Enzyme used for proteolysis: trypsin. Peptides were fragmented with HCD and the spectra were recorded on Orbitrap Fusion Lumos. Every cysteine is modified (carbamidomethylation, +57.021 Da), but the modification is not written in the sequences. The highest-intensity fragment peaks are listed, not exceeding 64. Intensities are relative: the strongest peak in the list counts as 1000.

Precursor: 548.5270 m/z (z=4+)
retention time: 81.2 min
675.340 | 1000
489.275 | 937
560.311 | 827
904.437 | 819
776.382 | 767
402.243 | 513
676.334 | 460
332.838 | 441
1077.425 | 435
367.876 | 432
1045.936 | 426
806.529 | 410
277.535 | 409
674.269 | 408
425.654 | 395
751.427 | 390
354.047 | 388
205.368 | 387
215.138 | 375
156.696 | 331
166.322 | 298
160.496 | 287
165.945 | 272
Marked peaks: {"y3 +INR": 402.24, "y4 +S": 489.28, "y5 +A": 560.31, "y6 +D": 675.34, "y7 +T": 776.38, "y8 +Q": 904.44}
Candidates, best first:
* SGLNLEGLENFIQTDASINR [90%]
Calculated monoisotopic mass: 2190.0917 Da
Intensity explained: 43%
Bonds covered: 6 of 19
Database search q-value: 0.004
Measured neutral mass: 2190.079 Da